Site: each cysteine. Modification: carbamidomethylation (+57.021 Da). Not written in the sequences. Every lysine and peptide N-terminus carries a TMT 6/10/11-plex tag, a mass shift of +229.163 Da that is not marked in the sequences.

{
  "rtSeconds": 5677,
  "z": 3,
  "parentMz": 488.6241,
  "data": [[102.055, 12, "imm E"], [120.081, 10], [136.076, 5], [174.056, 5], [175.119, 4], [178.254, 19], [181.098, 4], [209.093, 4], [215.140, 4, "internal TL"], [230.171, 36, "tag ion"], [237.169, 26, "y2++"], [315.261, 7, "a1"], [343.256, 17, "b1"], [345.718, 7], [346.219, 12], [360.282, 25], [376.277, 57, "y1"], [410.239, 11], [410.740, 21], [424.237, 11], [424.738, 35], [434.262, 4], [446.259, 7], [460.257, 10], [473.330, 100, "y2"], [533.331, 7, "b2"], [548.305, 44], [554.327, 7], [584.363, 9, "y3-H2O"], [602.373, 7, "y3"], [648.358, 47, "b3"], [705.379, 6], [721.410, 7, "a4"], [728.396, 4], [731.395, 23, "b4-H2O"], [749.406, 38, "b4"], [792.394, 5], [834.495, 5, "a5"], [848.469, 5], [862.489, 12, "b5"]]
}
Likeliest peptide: LW(+3.99)DTLEPK, probability 0.90
Modified residues: oxidation to kynurenine on W2
Theoretical neutral mass: 1462.8437 Da
Backbone bonds with an ion: 7 of 7
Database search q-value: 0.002
Order not fixed by the main ion series: none

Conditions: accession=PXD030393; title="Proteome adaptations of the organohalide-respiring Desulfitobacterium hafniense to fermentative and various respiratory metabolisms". The sample comes from Desulfitobacterium hafniense DCB-2. Experimental condition: strain: DCB-2; material: cells; extract: OFF-Gel peptide fraction; fraction: 02. Proteins were subjected to digestion with trypsin. Instrument: Orbitrap Fusion Lumos; fragmentation: HCD.